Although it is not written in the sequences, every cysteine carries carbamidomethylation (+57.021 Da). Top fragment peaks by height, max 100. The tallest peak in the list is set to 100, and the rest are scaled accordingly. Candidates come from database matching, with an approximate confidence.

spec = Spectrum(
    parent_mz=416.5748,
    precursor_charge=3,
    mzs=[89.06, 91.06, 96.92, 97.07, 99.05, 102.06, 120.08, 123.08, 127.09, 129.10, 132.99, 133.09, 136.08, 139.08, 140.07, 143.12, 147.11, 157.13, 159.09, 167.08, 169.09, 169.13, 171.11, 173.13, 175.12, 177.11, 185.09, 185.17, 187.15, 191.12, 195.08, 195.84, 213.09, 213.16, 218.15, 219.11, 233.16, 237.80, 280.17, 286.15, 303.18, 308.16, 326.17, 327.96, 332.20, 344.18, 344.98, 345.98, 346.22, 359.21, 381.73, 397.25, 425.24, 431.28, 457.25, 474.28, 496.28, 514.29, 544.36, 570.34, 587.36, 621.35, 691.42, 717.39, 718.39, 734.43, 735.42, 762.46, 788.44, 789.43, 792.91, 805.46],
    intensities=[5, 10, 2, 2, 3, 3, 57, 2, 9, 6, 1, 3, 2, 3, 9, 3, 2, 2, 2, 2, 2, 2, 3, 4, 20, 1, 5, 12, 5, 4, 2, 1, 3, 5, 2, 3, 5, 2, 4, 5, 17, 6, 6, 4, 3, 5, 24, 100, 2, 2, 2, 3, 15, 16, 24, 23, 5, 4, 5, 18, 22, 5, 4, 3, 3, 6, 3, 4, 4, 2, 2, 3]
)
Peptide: ETLVAFLK[+43.0058]QR (confidence 90%)
PTMs: carbamylation on K8 | Elemental formula: C56H94N16O16 | Calculated mass: 1246.7034 Da | Mass error: -0.6 ppm | Explained intensity: 49% | Cleavages seen: 7 of 9 | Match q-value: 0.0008 | From protein: FkbM family methyltransferase (HWQ14_13505, A0A7H8UFA6) | Protein positions: 151-160 | Organism: Enterobacter cloacae
Assignments:
102.06  a1
120.08  imm(F)
143.12  int. VA-CO
171.11  int. VA
175.12  y1
185.17  int. LV-CO
191.12  int. AF-CO
213.09  b2-H2O
213.16  int. LV
219.11  int. AF
286.15  y2-NH3
303.18  y2
326.17  b3-H2O
332.20  int. AFL
344.18  b3
359.21  y5-NH3 2+
425.24  b4-H2O
457.25  y3-NH3
474.28  y3
496.28  b5-H2O
514.29  b5
570.34  y4-NH3
587.36  y4
717.39  y5-NH3
734.43  y5
788.44  y6-NH3
805.46  y6

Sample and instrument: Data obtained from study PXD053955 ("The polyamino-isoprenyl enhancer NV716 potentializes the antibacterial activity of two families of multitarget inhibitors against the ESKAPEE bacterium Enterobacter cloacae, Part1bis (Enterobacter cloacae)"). The origin of the sample is Enterobacter cloacae. Sample details: strain: ATCC 23355; material: cell lysate; extract: streptavidin enrichment of click-labelled proteins. The proteins had been digested by trypsin. The spectra were recorded on Q Exactive Plus. Charge deconvolution was applied to those fragments whose charge was readable.